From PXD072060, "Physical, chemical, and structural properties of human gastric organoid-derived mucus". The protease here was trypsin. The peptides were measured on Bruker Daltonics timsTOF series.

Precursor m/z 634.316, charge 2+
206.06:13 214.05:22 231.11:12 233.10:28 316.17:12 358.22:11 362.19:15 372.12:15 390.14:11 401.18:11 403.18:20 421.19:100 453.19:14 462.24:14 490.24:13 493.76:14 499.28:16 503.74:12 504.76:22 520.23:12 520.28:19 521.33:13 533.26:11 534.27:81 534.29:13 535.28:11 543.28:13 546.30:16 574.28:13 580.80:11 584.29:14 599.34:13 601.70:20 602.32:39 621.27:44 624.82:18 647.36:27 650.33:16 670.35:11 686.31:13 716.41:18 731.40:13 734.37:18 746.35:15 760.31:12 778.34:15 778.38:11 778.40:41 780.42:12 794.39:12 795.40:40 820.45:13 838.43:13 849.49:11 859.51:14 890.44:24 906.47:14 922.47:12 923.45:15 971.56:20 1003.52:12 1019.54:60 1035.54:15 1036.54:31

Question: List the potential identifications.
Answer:
1. TM[+15.9949]LQMILC[+57.0215]NK (confidence 98%)

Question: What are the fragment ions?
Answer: y3+ (421.19) | y4+ (534.27) | y5+ (647.36) | y6+ (778.40) | y7+ (906.47) | y8+ (1019.54) | b4+ (490.24) | b5+ (621.27) | b6+ (734.37) | y3-H2O+ (403.18) | a4+ (462.24) | p-CH4SO++ (602.32) | internal-MIL (358.22) | internal-M[+15.9949]LQM (520.23)

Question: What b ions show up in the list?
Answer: b4, b5 and b6.

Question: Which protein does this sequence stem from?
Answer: Annexin A10 (ANXA10, Q9UJ72, Homo sapiens), residues 193 to 202.

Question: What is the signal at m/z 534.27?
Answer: m/z 534.27: y4+, the last 4 residues (LCNK), charge 1+.